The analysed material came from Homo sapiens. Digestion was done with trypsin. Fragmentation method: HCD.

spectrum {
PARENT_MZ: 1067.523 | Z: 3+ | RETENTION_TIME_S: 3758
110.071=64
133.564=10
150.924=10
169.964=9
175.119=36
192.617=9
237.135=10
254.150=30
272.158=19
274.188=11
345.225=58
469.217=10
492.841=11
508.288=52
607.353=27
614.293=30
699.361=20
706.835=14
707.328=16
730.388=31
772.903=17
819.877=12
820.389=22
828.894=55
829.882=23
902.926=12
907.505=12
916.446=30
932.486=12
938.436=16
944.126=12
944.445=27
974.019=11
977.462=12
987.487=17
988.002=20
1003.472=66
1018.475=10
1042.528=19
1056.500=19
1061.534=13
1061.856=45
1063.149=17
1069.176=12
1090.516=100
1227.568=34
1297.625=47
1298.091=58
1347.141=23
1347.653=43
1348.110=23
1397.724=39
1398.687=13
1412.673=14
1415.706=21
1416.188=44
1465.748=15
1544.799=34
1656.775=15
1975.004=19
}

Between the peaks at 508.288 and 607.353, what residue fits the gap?
A difference of 99.065 is observed; it matches valine (V), residue mass 99.068.

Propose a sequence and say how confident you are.
ASLVHVGSRPYTEFPFGQHSSGEAAQDAVR (high, 99%)

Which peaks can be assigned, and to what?
110.071 imm. H
175.119 y1
237.135 VH internal
254.150 b3-H2O
272.158 b3
274.188 y2
345.225 y3
508.288 b5
607.353 b6
614.293 y12(2+)
699.361 b13(2+)
706.835 y14(2+)
730.388 y7
772.903 b14(2+)
819.877 y16-H2O(2+)
820.389 y16-NH3(2+)
828.894 y16(2+)
907.505 b9
916.446 y9
987.487 b18(2+)
1003.472 y10
1061.534 precursor-H2O(3+)
1061.856 precursor-NH3(3+)
1090.516 y11
1227.568 y12
1297.625 y24(2+)
1347.141 y25(2+)
1347.653 y25(2+) 13C
1397.724 b13
1412.673 y14
1544.799 b14
1656.775 y16

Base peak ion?
The ion y11 accounts for m/z 1090.516: the last 11 residues (SSGEAAQDAVR), charge 1+.

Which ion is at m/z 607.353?
Peak at m/z 607.353, assigned b6: the first 6 residues (ASLVHV), charge 1+.

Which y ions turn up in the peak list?
y1, y2, y3, y7, y9, y10, y11, y12, y14, y16, y24 and y25.